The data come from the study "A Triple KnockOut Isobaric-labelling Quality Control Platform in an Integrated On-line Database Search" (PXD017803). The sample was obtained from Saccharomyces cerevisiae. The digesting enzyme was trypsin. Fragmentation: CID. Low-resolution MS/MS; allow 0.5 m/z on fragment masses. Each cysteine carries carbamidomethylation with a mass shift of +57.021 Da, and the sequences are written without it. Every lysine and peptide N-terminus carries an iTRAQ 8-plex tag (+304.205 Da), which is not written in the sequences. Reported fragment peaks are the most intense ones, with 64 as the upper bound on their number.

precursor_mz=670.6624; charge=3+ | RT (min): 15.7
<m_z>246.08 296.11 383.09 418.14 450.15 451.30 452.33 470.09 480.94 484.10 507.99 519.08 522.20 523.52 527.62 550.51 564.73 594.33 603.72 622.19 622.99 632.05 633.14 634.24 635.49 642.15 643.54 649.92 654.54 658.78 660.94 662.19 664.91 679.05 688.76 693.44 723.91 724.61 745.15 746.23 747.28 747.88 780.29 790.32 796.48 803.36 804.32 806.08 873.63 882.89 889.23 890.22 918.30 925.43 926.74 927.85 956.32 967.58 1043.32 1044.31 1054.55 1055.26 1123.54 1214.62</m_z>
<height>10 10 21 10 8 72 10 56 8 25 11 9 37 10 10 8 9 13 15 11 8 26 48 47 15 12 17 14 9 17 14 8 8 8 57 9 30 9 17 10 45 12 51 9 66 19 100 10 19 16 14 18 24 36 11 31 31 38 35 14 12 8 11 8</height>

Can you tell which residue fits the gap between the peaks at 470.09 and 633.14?
Taking the difference yields 163.05, in agreement with tyrosine (Y), residue mass 163.06.

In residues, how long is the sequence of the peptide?
14 residues long.

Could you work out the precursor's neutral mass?
2008.965 Da, obtained as 3 × (m/z − 1.00728).

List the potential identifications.
ITDLGYSCYYSHAR, near certain, 99%

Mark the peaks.
* 246.08 = y2+
* 383.09 = y3+
* 470.09 = y4+
* 633.14 = y5+
* 956.32 = y7+
* 1043.32 = y8+
* 522.20 = y8++
* 603.72 = y9++
* 632.05 = y10++
* 688.76 = y11++
* 418.14 = b1+
* 747.28 = b4+
* 804.32 = b5+
* 1054.55 = b7+
* 527.62 = b7++
* 1214.62 = b8+
* 882.89 = b12++
* 918.30 = b13++
* 796.48 = y13++ or y6+
* 1044.31 = y8+ isotope

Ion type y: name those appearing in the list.
y2, y3, y4, y5, y7, y8, y9, y10 and y11.

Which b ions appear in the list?
b1, b4, b5, b7, b8, b12 and b13.